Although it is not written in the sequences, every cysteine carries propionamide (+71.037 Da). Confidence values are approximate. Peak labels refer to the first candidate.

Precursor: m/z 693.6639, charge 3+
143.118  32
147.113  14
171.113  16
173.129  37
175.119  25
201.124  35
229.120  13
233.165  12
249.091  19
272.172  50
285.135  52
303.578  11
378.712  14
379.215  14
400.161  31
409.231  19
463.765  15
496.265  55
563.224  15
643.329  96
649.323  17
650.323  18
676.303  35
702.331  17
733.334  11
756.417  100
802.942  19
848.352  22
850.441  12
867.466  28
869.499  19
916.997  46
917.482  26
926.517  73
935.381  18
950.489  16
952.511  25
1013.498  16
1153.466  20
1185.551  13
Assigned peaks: LG-CO internal = 143.118; LG internal = 171.113; y1 = 175.119; y2 = 272.172; b2 = 285.135; y6++ = 378.712; b3 = 400.161; y3 = 409.231; y8++ = 463.765; y4 = 496.265; b4 = 563.224; y5 = 643.329; b5 = 676.303; y12++ = 702.331; b6 = 733.334; y6 = 756.417; b7 = 848.352; y7 = 869.499; y8 = 926.517; b8 = 935.381; b9 = 1153.466
Proposed peptide: FHDYLGDSW[Dioxidation]GILFSHPR (fairly high)
Calculated monoisotopic mass: 2077.9646 Da; Share of listed intensity explained: 65%; Organism: Bos taurus; Observed mass: 2077.970 Da; Order not shown by the fragments: F1-H2

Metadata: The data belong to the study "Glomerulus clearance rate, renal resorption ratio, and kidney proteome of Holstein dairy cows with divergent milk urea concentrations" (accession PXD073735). The sample is from Bos taurus. The sample was digested using trypsin. Spectrometer: Q Exactive HF.